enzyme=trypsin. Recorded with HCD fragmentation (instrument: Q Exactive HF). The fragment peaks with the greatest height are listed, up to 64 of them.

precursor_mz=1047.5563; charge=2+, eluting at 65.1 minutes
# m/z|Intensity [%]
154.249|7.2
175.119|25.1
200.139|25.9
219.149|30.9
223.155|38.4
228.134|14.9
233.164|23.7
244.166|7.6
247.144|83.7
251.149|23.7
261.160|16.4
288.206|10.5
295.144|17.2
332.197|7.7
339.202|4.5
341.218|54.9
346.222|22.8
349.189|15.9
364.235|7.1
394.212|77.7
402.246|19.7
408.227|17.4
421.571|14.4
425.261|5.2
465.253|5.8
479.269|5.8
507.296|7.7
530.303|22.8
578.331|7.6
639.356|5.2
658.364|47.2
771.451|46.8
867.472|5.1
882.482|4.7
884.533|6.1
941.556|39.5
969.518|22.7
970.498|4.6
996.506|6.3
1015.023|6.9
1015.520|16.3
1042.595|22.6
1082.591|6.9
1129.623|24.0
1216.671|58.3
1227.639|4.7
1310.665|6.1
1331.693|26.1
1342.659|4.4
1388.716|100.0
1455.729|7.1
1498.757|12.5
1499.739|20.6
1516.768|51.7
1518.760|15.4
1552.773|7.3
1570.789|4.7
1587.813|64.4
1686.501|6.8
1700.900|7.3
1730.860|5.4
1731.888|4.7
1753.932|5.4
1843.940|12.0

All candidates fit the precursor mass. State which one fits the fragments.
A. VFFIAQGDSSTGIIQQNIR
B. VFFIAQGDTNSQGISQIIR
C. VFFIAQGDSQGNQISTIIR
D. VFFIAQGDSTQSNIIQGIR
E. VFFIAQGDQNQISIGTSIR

Answer: A
Ion types: b and y; matched: 20 for A, 12 for B, 13 for C, 13 for D and 12 for E.

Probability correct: 99%
Peak labels: y(1) (175.119); int(NI-CO) (200.139); a(2) (219.149); int(NI) (228.134); int(FI-CO) (233.164); b(2) (247.144); int(FI) (261.160); y(2) (288.206); int(FF) (295.144); int(FIA) (332.197); b(3) (394.212); y(3) (402.246); int(FFI) (408.227); int(FFIA) (479.269); b(4) (507.296); y(4) (530.303); b(5) (578.331); y(5) (658.364); y(6) (771.451); y(7) (884.533); y(8) (941.556); y(9) (1042.595); y(10) (1129.623); y(11) (1216.671); y(12) (1331.693); y(13) (1388.716); y(14)-H2O (1498.757); y(14)-NH3 (1499.739); y(14) (1516.768); y(15)-NH3 (1570.789); y(15) (1587.813); y(16) (1700.900)